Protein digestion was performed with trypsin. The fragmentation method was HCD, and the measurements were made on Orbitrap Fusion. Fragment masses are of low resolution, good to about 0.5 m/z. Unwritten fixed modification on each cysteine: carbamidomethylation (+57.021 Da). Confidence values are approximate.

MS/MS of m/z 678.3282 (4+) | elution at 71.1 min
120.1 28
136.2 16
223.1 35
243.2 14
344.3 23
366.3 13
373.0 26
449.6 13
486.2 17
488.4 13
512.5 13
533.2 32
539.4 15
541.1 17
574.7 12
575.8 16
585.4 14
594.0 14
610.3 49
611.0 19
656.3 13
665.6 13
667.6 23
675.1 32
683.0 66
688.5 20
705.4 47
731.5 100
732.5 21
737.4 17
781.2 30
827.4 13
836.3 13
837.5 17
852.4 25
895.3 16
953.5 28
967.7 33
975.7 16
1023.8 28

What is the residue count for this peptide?
Residues: 24.

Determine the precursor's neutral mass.
2709.284 Da, which is the difference m/z − 1.00728 multiplied by 4.

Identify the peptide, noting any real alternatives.
SYDDLAPCDLVIEAATEDEATKRK, 0.99

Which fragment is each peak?
Y immonium = 136.2; a2 = 223.1; b3 = 366.3; y9²⁺ = 539.4; y10²⁺ = 574.7; y5-H2O = 585.4; b5 = 594.0; y11²⁺ = 610.3; y12²⁺ = 675.1; y18³⁺ = 683.0; y13²⁺ = 731.5; b13-H2O²⁺ = 737.4; y14²⁺ = 781.2; y15²⁺ = 837.5; y16²⁺ = 895.3; y18²⁺ = 1023.8